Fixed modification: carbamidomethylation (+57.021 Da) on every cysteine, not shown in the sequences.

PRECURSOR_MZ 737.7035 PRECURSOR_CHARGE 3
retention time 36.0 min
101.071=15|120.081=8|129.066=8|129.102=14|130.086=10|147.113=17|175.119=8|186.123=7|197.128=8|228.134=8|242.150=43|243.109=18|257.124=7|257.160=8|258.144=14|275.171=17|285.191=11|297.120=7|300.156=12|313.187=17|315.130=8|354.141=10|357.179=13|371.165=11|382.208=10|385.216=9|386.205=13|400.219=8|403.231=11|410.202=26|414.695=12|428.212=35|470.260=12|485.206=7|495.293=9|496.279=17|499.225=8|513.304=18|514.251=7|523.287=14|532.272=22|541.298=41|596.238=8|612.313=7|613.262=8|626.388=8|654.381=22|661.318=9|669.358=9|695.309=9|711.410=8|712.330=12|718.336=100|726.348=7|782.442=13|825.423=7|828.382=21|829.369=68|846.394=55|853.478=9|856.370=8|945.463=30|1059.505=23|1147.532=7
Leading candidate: AGLADILGAAGNQNVQGEEQQK
Certainty: firm
Formula: C91H151N29O35
Calculated monoisotopic mass: 2210.0927 Da
Error: -1.8 ppm
Intensity explained: 80%
Backbone bonds with an ion: 18 of 21
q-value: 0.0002
Protein: fructose-bisphosphatase (BN1205_004290, A0A0F7VES8)
Organism: Toxoplasma gondii
Residues the ladder does not order: A1-G2, G11-Q13
Marked peaks:
718.336: y6
829.369: y7-NH3
846.394: y7
242.150: b3
541.298: b6
428.212: b5
945.463: y8
410.202: b5-H2O
1059.505: y9
654.381: b7
532.272: y4
828.382: y7-H2O
243.109: int NQ
513.304: a6
313.187: b4
275.171: y2
147.113: y1
101.071: a2
523.287: b6-H2O
258.144: y2-NH3
129.102: y1-H2O
357.179: int GLAD
782.442: b9
386.205: y3-NH3
414.695: y7-H2O^2+
300.156: int LAD
403.231: y3
371.165: int AGNQ
285.191: a4
130.086: y1-NH3
661.318: y5
853.478: b10
257.160: y2-H2O
626.388: a7
228.134: int VQ
400.219: a5
315.130: int QGE
129.066: b2
711.410: b8
257.124: int QQ
297.120: int QGE-H2O

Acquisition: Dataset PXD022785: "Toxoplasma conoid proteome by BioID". Source species: Toxoplasma gondii RH. Conditions of this sample: strain: RH Δku80 TATi; material: tachyzoites; treatment: biotin; dose: 150 µM; time: 24 h; medium: ED1 medium in human foreskin fibroblasts; extract: streptavidin pulldown. Proteins were proteolysed with trypsin. The spectra were recorded on Q Exactive.